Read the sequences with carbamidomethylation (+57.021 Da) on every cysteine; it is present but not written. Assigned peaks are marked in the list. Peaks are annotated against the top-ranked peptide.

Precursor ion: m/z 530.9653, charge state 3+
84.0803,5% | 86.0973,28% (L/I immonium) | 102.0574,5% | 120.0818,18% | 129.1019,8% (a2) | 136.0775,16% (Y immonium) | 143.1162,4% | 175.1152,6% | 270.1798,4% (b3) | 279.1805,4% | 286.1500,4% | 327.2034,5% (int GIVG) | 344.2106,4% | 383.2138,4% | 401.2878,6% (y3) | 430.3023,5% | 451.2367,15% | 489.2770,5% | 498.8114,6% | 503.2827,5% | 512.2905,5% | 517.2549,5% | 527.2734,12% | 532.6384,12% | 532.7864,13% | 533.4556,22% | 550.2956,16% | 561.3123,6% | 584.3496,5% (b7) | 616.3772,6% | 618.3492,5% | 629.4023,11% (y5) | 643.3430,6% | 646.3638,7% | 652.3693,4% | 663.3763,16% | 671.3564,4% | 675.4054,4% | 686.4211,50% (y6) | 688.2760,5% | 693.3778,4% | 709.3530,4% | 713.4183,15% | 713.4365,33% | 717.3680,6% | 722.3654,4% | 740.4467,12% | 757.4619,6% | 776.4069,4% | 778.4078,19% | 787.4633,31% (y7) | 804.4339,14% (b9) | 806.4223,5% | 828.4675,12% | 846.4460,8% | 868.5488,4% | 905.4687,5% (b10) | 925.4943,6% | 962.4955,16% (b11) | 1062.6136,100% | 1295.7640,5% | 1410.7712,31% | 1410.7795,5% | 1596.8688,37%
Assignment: VGIVGGTGYTGVELLR (confidence 90%)
Modifications: none | Molecular formula: C71H119N19O22 | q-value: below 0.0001 | Observed mass: 1589.874 Da | Order not shown by the fragments: V1-I3, V4-T7, G8-Y9, V12-E13, L14-R16

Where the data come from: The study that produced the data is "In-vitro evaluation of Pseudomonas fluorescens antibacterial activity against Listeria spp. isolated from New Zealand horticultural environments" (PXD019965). The sample originates from Pseudomonas fluorescens. The sample: material: cells; medium: BHI broth; time: 24 h growth; extract: whole-cell lysate, tryptic digest. Cleaved with trypsin. The experiment used TripleTOF 6600 as its mass spectrometer.